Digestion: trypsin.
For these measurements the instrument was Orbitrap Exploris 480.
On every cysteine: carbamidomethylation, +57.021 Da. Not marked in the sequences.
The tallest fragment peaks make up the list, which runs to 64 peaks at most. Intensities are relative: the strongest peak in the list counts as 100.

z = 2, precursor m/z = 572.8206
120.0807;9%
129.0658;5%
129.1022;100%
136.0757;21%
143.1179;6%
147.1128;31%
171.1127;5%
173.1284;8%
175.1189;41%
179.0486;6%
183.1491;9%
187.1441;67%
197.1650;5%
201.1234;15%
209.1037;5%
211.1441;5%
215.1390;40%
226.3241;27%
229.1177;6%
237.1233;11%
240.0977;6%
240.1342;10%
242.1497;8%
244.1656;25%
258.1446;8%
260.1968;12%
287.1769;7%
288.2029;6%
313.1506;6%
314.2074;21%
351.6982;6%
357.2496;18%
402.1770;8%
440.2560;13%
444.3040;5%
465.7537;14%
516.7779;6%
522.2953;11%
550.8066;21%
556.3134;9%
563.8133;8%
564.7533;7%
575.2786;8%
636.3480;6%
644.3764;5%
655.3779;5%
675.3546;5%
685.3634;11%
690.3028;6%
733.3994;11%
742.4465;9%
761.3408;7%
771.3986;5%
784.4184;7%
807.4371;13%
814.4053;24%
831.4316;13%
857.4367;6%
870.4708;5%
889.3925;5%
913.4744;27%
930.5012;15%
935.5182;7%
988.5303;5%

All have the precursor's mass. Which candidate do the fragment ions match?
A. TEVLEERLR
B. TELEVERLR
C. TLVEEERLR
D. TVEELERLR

C, i.e. TLVEEERLR.

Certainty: almost certain
Peak annotations: 175.1189 (y1); 187.1441 (a2); 215.1390 (b2); 287.1769 (y4(2+)); 288.2029 (y2); 314.2074 (b3); 351.6982 (y5(2+)); 444.3040 (y3); 465.7537 (y7(2+)); 522.2953 (y8(2+)); 563.8133 (prec-H2O(2+)); 685.3634 (y5-NH3); 814.4053 (y6-NH3); 831.4316 (y6); 857.4367 (b7); 913.4744 (y7-NH3); 930.5012 (y7)
Probable second peptide in the scan: KLQGEVEKYQQLQK, charge 3, m/z 573.65; its peaks: 147.1128 (y1); 644.3764 (y5); 655.3779 (b6); 784.4184 (b7); 807.4371 (y6)